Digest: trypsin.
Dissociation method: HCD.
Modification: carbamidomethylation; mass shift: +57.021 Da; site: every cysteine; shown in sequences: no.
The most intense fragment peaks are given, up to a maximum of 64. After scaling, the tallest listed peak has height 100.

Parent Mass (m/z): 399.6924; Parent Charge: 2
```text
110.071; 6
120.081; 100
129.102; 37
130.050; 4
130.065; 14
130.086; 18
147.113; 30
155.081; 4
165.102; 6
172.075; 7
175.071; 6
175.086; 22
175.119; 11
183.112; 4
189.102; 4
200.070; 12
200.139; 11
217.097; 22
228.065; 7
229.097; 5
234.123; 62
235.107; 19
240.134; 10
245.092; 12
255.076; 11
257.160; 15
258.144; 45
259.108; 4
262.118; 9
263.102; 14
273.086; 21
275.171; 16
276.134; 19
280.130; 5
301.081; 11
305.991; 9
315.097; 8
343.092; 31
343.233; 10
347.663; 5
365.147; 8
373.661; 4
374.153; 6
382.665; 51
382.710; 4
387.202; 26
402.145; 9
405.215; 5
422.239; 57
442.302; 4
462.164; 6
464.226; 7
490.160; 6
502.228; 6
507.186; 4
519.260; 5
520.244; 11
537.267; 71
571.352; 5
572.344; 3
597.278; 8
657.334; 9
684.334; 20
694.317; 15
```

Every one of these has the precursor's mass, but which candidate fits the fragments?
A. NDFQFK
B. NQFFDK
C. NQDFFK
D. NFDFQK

D

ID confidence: very strong
Fragment ions: imm. F (120.08), y1-18 (129.10), y1-17 (130.09), y1 (147.11), a2 (234.12), internal FD-28 (235.11), b2-17 (245.09), y2-18 (257.16), y2-17 (258.14), b2 (262.12), internal FD (263.10), y2 (275.17), internal FQ (276.13), y3-17 (405.22), y3 (422.24), b4-17 (507.19), y4-18 (519.26), y4-17 (520.24), y4 (537.27), y5 (684.33)